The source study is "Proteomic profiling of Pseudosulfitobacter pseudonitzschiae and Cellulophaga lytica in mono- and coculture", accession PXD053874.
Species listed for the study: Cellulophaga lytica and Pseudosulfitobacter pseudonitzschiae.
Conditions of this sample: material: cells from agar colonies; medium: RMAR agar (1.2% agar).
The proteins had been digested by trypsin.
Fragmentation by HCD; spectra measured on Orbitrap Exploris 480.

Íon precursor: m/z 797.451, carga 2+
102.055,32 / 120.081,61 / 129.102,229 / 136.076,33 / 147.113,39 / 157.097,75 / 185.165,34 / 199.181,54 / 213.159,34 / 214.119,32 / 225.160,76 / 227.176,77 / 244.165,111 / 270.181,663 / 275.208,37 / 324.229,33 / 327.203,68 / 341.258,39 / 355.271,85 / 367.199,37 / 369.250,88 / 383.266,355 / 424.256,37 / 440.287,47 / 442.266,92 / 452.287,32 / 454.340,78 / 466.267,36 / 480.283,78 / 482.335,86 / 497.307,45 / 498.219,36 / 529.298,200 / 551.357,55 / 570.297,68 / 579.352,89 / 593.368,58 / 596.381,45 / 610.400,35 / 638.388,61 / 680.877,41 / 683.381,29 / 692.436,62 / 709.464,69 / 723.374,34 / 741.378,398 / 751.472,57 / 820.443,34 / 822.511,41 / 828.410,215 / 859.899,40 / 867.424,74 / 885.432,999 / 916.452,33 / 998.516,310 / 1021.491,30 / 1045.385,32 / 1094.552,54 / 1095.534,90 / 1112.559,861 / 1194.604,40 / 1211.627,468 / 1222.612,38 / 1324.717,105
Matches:
1. GVLLVNLGSPDSPTPK | 99%
Modifications: none
Explained intensity: 83%
Cleavages seen: 12 of 15
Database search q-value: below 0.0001
Species: Cellulophaga lytica
Precursor neutral mass: 1592.887 Da
Stretches of unproven order: G1-V2, P10-D11, P13-T14
Annotation:
- a2, 129.102
- y1, 147.113
- b2, 157.097
- int(VL-28), 185.165
- int(LL-28), 199.181
- int(VL), 213.159
- int(VN), 214.119
- int(LL), 227.176
- y2, 244.165
- b3, 270.181
- y3-18, 327.203
- a4, 355.271
- b4, 383.266
- y4-18, 424.256
- int(LLVN), 440.287
- y4, 442.266
- a5, 454.340
- b5, 482.335
- int(PDSPT), 498.219
- y5, 529.298
- b6-17, 579.352
- b6, 596.381
- b7-17, 692.436
- b7, 709.464
- y7-18, 723.374
- y7, 741.378
- y8, 828.410
- y9-18, 867.424
- y9, 885.432
- y10, 998.516
- y11-18, 1094.552
- y11-17, 1095.534
- y11, 1112.559
- y12-17, 1194.604
- y12, 1211.627
- y13, 1324.717